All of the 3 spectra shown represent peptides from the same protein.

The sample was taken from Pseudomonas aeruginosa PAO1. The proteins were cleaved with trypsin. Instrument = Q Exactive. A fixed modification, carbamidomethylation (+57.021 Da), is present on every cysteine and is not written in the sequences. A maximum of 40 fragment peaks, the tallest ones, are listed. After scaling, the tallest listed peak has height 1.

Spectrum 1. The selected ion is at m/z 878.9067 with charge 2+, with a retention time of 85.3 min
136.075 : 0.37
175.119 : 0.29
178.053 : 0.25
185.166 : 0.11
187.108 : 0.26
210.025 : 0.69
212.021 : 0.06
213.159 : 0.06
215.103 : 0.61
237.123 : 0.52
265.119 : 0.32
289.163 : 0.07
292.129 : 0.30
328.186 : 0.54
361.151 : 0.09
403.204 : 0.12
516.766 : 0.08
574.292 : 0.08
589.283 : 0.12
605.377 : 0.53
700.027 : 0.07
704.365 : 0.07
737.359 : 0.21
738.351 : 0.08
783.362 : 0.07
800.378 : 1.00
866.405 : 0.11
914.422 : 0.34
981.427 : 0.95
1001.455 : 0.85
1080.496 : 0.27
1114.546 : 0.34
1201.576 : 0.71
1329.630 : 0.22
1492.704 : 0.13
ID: TYYQSLSNPNWNNR
How sure: confident
Interpreted peaks: immonium Y at 136.075 | y1 at 175.119 | a2 at 237.123 | b2 at 265.119 | y2 at 289.163 | int(YQ) at 292.129 | y3 at 403.204 | y4 at 589.283 | b6-H2O at 738.351 | y6-NH3 at 783.362 | y6 at 800.378 | y7 at 914.422 | y8 at 1001.455 | y9 at 1114.546 | y10 at 1201.576 | y11 at 1329.630 | y12 at 1492.704

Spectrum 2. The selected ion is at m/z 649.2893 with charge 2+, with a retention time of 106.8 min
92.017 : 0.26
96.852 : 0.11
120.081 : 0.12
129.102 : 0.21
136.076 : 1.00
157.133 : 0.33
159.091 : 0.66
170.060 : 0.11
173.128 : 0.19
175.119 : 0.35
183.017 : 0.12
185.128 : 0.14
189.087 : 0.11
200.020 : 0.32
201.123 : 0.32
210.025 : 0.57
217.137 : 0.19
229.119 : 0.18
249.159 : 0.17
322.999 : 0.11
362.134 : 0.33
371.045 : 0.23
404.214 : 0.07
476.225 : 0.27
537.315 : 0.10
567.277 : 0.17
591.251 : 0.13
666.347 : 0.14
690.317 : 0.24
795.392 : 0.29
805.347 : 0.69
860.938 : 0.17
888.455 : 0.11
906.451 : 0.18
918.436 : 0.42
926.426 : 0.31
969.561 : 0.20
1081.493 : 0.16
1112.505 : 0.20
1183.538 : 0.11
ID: DTYLDVDWDR
How sure: confident
Interpreted peaks: immonium Y at 136.076 | immonium W at 159.091 | y1 at 175.119 | a2 at 189.087 | int(LD-CO) at 201.123 | int(LD) at 229.119 | b3-H2O at 362.134 | y3 at 476.225 | y4 at 591.251 | y5 at 690.317 | y6 at 805.347 | y7 at 918.436 | y8 at 1081.493
Probable co-eluting peptide: IAWMEVYAGEK, 2+, precursor 648.82. Ions: b2 at 185.128 | y4 at 404.214 | y5 at 567.277 | y6 at 666.347 | y7 at 795.392 | y8 at 926.426 | y9 at 1112.505 | y10 at 1183.538

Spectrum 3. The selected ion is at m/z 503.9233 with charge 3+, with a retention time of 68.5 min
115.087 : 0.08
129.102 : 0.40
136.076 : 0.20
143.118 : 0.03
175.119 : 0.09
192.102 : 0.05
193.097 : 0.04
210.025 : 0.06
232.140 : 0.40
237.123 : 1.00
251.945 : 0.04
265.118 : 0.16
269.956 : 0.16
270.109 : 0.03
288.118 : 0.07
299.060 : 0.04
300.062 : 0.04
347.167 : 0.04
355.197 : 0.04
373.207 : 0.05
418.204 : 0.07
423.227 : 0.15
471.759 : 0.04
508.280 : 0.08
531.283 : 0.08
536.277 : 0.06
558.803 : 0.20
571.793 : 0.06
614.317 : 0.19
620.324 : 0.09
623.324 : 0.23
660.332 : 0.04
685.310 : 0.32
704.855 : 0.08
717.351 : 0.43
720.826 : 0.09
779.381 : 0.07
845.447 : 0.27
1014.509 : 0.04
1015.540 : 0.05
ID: TYETGIKGELADGR
How sure: confident
Interpreted peaks: immonium Y at 136.076 | y1 at 175.119 | y2 at 232.140 | a2 at 237.123 | b2 at 265.118 | int(ETG-H2O) at 270.109 | int(ETG) at 288.118 | y3 at 347.167 | y4 at 418.204 | y8++ at 423.227 | y10++ at 508.280 | y5 at 531.283 | y11++ at 558.803 | y12-H2O++ at 614.317 | y12++ at 623.324 | y6 at 660.332 | y13++ at 704.855 | y7 at 717.351 | y8 at 845.447

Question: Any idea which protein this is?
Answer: Fe(3+)-pyochelin receptor (fptA, P42512).

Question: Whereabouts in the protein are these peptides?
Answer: DTYLDVDWDR (288-297), TYETGIKGELADGR (522-535), TYYQSLSNPNWNNR (692-705).

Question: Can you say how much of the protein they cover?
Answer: Coverage by residue: 38 of 720 (5%).